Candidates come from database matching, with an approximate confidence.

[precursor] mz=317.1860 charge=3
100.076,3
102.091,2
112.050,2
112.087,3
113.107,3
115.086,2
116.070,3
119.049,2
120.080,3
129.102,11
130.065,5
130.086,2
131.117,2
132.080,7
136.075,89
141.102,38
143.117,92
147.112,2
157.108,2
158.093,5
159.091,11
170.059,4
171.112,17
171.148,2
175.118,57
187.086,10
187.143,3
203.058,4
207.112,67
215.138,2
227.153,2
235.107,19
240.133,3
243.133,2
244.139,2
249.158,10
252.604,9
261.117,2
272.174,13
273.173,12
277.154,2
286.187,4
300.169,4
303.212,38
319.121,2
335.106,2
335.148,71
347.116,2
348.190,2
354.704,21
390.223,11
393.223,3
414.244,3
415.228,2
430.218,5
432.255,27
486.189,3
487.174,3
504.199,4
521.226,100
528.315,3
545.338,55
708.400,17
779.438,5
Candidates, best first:
1. AVAYLEKR [confident, 99%]
Theoretical neutral mass: 948.5393 Da
Matched intensity: 62%
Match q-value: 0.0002
Precursor neutral mass: 948.536 Da
Matched peaks:
  112.087 imm. R-NH3
  136.075 imm. Y
  143.117 a2
  157.108 y1-H2O
  158.093 y1-NH3
  171.112 b2
  175.118 y1
  207.112 AY-CO internal
  215.138 LE-CO internal
  235.107 AY internal
  243.133 LE internal
  249.158 YL-CO internal
  273.173 y4++
  277.154 YL internal
  286.187 y2-NH3
  303.212 y2
  348.190 AYL internal
  354.704 y5++
  390.223 y6++
  414.244 y3-H2O
  415.228 y3-NH3
  432.255 y3
  528.315 y4-NH3
  545.338 y4
  708.400 y5
  779.438 y6

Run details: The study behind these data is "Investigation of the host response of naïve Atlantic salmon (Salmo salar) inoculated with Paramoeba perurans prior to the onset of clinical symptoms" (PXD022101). Sampled organism(s): Salmo salar. Sample details: material: blood serum. Digestion of the proteins employed trypsin. Instrument: Q Exactive; fragmentation: HCD.